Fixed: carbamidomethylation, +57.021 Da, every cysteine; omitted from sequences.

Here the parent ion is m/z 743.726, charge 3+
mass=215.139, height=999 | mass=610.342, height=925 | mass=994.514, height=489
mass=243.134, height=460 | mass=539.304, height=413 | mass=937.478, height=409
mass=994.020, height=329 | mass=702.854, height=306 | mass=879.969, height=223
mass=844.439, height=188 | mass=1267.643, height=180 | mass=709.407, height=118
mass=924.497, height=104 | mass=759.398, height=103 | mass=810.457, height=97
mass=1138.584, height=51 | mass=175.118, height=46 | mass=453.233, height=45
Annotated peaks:
175.118 y1 +R
539.304 y5
610.342 y6 +A
709.407 y7 +V
810.457 y8 +T
924.497 y9 +N
1138.584 y11 +DV
1267.643 y12 +E
702.854 y13^2 +H
759.398 y14^2 +L
844.439 y16^2 +GL
879.969 y17^2 +A
937.478 y18^2 +D
994.020 y19^2 +L
243.134 b2 +EL
453.233 b4-H2O
215.139 a2
994.514 y19^2 isotope
Likeliest peptide: ELLDAGLLHEDVNTVAGHGLR, 99%
Modifications: none | Molecular formula: C96H157N29O32 | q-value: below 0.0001 | Residues whose order the peaks leave open: E1-L2, G6-L7, D11-V12, G17-L20

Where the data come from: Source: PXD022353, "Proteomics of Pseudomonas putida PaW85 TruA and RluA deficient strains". Material from Pseudomonas putida KT2440 was analysed. Sample conditions: strain: PaW85 (KT2440 isogenic); material: whole cells; genotype: rluA deletion; medium: M9 glucose + casamino acids; time: mid-log phase. Proteolysis was carried out with trypsin. The mass spectrometer was LTQ Orbitrap XL.